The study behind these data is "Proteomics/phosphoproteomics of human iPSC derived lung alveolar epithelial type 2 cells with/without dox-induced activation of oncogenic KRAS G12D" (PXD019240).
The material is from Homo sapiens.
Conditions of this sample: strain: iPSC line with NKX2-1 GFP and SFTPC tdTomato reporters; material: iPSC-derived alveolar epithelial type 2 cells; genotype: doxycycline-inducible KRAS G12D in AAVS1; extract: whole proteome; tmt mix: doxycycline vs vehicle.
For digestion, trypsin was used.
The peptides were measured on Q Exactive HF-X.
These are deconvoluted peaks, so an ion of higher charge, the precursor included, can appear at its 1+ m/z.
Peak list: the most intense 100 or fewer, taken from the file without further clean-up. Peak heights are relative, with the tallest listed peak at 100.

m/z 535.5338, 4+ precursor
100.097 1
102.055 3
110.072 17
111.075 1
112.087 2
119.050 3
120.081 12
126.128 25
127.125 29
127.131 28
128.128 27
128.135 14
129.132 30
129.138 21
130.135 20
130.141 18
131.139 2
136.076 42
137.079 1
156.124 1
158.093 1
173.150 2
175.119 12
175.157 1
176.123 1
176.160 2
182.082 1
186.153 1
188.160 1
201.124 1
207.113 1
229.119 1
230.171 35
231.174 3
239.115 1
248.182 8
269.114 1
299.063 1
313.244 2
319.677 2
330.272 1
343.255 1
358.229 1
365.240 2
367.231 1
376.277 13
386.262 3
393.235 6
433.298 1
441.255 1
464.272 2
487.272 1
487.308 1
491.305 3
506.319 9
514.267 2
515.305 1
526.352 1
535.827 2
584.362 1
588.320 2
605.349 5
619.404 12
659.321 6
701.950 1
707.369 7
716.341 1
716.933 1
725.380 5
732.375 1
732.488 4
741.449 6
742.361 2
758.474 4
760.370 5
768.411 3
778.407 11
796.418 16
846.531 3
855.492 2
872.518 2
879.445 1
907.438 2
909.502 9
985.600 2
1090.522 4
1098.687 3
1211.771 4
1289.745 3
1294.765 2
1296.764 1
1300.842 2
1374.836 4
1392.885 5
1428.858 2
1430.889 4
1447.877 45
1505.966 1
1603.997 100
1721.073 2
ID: (tmt)-HAEASAIVEYAYNDK(tmt), probability 99%
PTMs: a TMT 6/10/11-plex tag on the N-terminus and a TMT 6/10/11-plex tag on K15; Chemical formula: C90[13C]8H149N21[15N]2O30; Theoretical neutral mass: 2138.1050 Da; Error: +0.5 ppm; Intensity explained: 54%; Source protein: Pumilio homolog 3 (PUM3, Q15397); Protein positions: 248-262; Species: Homo sapiens; Measured neutral mass: 2138.106 Da; Order taken from the database: A2-A4, V8-A11
Annotated peaks: 376.277 y1, 491.305 y2, 605.349 y3, 768.411 y4, 367.231 b1, 319.677 b4(2+), 725.380 b5, 796.418 b6, 909.502 b7, 588.320 y3-17, 707.369 b5-18, 778.407 b6-18, 102.055 imm. E, 110.072 imm. H, 136.076 imm. Y, 230.171 cleaved tag, 126.128 tag reporter, 127.125 tag reporter, 127.131 tag reporter, 128.128 tag reporter, 128.135 tag reporter, 129.132 tag reporter, 129.138 tag reporter, 130.135 tag reporter, 130.141 tag reporter, 131.139 tag reporter, 111.075 imm. H iso1, 137.079 imm. Y iso1, 231.174 cleaved tag iso1